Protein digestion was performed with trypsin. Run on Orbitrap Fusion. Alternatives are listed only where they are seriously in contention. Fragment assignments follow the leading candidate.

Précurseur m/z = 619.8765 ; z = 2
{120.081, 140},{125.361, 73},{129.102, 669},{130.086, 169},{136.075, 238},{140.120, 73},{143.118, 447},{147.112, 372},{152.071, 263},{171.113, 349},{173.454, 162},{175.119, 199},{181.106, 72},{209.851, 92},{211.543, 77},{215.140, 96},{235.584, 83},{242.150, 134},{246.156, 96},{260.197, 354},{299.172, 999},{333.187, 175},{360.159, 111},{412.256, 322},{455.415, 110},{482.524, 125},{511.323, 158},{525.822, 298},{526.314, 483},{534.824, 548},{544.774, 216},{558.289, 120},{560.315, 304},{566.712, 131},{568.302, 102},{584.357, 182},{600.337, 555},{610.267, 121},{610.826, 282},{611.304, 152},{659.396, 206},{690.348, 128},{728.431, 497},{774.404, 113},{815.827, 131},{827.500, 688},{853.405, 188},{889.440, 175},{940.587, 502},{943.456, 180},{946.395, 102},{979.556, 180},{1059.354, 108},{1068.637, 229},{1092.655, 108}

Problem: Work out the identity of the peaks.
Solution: 129.102 is y1-H2O, 130.086 is y1-NH3, 143.118 is a2, 147.112 is y1, 171.113 is b2, 242.150 is int QI, 260.197 is y2, 299.172 is b3, 412.256 is b4, 511.323 is b5, 525.822 is y9-H2O(2+), 526.314 is y9-NH3(2+), 534.824 is y9(2+), 584.357 is y10(2+), 600.337 is y5, 728.431 is y6, 827.500 is y7, 940.587 is y8, 979.556 is b9, 1068.637 is y9, 1092.655 is b10

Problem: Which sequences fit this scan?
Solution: AVQIVKPNELK
Match probability: 99%
Next best: none in contention